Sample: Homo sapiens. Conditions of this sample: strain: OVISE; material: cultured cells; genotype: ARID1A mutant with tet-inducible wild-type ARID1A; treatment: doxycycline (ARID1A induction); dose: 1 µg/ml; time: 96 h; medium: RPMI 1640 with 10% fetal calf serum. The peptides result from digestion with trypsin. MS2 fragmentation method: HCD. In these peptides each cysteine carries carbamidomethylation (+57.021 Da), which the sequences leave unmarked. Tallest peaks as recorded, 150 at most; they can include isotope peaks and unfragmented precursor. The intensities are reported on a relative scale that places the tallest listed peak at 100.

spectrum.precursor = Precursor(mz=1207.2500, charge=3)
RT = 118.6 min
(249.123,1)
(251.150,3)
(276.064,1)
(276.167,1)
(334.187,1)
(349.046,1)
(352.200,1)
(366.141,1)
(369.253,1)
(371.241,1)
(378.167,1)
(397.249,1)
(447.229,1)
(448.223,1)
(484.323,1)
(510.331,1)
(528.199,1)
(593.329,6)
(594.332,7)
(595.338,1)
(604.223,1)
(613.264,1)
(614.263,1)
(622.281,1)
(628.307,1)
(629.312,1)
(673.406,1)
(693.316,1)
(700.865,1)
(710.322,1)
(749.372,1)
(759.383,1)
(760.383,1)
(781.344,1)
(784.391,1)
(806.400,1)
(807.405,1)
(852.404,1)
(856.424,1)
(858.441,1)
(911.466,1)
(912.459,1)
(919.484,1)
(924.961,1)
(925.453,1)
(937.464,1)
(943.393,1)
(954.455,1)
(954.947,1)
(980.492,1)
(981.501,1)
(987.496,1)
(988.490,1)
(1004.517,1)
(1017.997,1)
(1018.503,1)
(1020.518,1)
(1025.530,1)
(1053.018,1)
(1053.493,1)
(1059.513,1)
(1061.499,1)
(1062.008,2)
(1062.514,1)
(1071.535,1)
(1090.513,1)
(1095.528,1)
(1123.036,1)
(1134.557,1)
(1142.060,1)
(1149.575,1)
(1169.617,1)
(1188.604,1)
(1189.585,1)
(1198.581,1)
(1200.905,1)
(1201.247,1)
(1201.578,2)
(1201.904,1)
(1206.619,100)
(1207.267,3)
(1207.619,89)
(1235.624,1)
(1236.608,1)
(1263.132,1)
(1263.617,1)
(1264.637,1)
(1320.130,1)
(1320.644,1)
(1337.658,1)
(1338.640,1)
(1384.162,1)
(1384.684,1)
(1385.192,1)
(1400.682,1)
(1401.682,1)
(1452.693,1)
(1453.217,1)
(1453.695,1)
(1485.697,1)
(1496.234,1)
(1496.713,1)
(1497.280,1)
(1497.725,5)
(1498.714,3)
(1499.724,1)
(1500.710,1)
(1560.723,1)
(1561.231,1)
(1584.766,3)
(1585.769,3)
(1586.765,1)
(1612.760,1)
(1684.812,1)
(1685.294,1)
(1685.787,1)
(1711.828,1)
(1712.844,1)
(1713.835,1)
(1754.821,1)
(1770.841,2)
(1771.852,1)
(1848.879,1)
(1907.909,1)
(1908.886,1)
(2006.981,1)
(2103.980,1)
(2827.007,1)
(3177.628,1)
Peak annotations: y_4 448.223; y_6 +SS 622.281; y_7 +A 693.316; y_8 +L 806.400; y_9 +I 919.484; y_10 +T 1020.518; y_11 +E 1149.575; y_12 +N 1263.617; y_13 +H 1400.682; y_14 +P 1497.725; y_14++ 749.372; y_15 +S 1584.766; y_16 +W 1770.841; y_17 +H 1907.909; y_17++ 954.455; y_18 +V 2006.981; y_23++ 1320.130; y_24++ +K 1384.162; y_25++ +H 1452.693; y_26++ +S 1496.234; y_27++ +E 1560.723; y_29++ +TF 1684.812; b_2 +LH 251.150; b_3 +T 352.200; b_5 +FE 628.307; b_7 +SH 852.404; b_8 +K 980.492; b_9 +D 1095.528; b_11 +EI 1337.658; b_13 +FQ 1612.760; b_14 +V 1711.828; b_14++ 856.424; b_15 +H 1848.879; b_15++ 924.961; b_16++ +W 1017.997; b_17++ +S 1061.499; y_19-NH3++ 1059.513; y_21-NH3++ 1189.585; b_3-H2O 334.187; b_11-NH3 1320.644; b_17-H2O 2103.980; b_17-NH3++ 1053.018; parent-H2O+++ 1200.905; internal TF 249.123; internal TFE 378.167; b_5 isotope 629.312; y_8 isotope 807.405; b_8 isotope 981.501; b_16++ isotope 1018.503; b_17++ isotope 1062.008; b_17++ 2nd isotope 1062.514; parent-H2O+++ isotope 1201.247; parent-H2O+++ 2nd isotope 1201.578; parent-H2O+++ 3rd isotope 1201.904; y_13 isotope 1401.682; y_27++ isotope 1561.231; y_15 isotope 1585.769; y_15 2nd isotope 1586.765; b_14 isotope 1712.844; b_14 2nd isotope 1713.835; y_16 isotope 1771.852
Proposed peptide: LHTFESHKDEIFQVHWSPHNETILASSGTDR via the M+1 peak, 0.90
PTMs: none; Elemental formula: C160H236N46O51; Calculated monoisotopic mass: 3617.7288 Da; Share of listed intensity explained: 19%; Bond coverage: 23 of 30; Protein: Histone-binding protein RBBP7 (RBBP7, Q16576); Protein positions: 309-339; Measured neutral mass: 3618.728 Da (M+1 peak); Order not fixed by the main ion series: L1-H2, E10-I11, F12-Q13, G28-R31